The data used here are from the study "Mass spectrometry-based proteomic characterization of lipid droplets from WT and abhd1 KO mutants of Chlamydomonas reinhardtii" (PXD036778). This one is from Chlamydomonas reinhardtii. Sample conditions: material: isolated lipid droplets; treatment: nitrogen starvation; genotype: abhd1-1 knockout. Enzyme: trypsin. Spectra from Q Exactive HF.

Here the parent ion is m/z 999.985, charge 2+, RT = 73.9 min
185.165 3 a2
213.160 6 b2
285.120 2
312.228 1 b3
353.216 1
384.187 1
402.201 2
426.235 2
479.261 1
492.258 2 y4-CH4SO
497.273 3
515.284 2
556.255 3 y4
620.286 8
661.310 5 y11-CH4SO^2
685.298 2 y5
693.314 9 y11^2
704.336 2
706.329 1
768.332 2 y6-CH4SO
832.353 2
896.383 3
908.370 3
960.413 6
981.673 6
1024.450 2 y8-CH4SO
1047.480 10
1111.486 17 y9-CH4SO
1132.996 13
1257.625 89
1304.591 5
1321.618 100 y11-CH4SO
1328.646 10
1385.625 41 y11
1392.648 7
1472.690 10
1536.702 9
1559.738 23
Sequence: VLVSGSAPLSQQM(ox)ESFM(ox)R
Reliability: good, 90%
PTMs: oxidation on M13 and oxidation on M17
Calculated mass: 1997.9550 Da
Explained intensity: 47%
Bonds covered: 5 of 17
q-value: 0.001
From protein: Long-chain-fatty-acid--CoA ligase (CHLRE_03g182050v5, A8JH58)
Species: Chlamydomonas reinhardtii
Stretches of unproven order: V1-L2, S4-A7, P8-M13, S15-R18